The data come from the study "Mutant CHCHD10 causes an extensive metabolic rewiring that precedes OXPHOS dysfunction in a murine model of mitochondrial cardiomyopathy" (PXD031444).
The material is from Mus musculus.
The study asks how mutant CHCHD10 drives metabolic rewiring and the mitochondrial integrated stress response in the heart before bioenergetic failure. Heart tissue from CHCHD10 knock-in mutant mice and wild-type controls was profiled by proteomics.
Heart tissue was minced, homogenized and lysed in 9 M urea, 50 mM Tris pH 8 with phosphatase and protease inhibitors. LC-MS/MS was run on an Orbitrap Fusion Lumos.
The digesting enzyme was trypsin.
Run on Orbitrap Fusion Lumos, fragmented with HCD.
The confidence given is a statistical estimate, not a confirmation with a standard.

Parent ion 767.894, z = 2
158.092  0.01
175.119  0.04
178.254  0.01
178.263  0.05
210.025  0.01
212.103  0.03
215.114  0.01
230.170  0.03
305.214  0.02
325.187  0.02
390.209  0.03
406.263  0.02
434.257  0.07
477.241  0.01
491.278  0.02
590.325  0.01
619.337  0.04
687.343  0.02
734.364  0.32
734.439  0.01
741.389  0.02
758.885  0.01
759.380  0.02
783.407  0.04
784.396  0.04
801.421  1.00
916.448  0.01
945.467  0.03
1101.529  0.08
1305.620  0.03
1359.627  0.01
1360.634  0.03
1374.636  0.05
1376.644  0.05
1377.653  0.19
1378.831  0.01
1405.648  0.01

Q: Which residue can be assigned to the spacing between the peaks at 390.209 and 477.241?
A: The distance between the peaks is 87.032, which fits the residue mass of serine (S), 87.032.

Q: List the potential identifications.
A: (+304.21)-EGQDPNLSSAGR, 99%

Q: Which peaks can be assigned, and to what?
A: 175.12 -> y1 +R | 390.21 -> y4 +SAG | 477.24 -> y5 +S | 590.33 -> y6 +L | 801.42 -> y8 +PN | 916.45 -> y9 +D | 1101.53 -> y11 +GQ | 434.26 -> b1 +(+304.21)-E | 491.28 -> b2 +G | 619.34 -> b3 +Q | 734.36 -> b4 +D | 945.47 -> b6 +PN | 158.09 -> y1-NH3 | 215.11 -> y2-NH3 | 687.34 -> y7-NH3 | 783.41 -> y8-H2O | 784.40 -> y8-NH3 | 406.26 -> a1 | 758.89 -> parent-H2O^2 | 759.38 -> parent-NH3^2 | 212.10 -> PN internal | 325.19 -> PNL internal | 305.21 -> cleaved tag

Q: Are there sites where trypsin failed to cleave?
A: The peptide contains none.